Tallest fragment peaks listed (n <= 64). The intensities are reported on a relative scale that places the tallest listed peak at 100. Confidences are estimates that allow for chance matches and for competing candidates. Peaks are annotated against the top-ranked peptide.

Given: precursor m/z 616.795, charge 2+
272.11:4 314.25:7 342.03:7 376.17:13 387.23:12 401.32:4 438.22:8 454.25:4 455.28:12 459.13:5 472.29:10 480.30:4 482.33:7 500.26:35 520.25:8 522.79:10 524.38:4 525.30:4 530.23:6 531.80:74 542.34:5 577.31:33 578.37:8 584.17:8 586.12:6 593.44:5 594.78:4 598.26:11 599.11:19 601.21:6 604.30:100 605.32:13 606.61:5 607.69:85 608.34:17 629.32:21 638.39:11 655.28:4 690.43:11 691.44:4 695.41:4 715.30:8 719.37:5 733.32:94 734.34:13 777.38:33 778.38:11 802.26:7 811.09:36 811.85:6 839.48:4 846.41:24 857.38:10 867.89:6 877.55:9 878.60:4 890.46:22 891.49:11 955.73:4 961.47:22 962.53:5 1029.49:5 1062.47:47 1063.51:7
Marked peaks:
ion	m/z
y4+	376.17
y6+ +PM	604.30
y7+ +E	733.32
y8+ +I	846.41
y9+ +D	961.47
y10+ +T	1062.47
y10++	531.80
b3+ +AVT	272.11
b4+ +D	387.23
b5+ +I	500.26
b6+ +E	629.32
b8+ +PM	857.38
b10+ +N[+0.9840]G	1029.49
y7-H2O+	715.30
y10-H2O++	522.79
b5-H2O+	482.33
b8-H2O+	839.48
a5+	472.29
parent-H2O++	607.69
y6+ 13C	605.32
y7+ 13C	734.34
y9+ 13C	962.53
y10+ 13C	1063.51
ID: AVTDIEPMN[+0.9840]GGK
Confidence: probable, 95%
PTMs: deamidation on N9
Molecular formula: C51H85N13O20S
Monoisotopic mass: 1231.5755 Da
Matched intensity: 62%
Backbone bonds with an ion: 7 of 11
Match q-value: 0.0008
Organism: Butyrivibrio fibrisolvens
Observed mass: 1231.575 Da
Order taken from the database: A1-V2, P7-M8, N9-G10, G11-K12

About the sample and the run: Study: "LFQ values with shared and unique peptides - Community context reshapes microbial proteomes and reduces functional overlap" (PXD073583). Sample details: medium: YCFA medium. The digest was prepared with trypsin. Note that fragmentation was by CID. The fragment scans are low resolution (about ±0.5 m/z).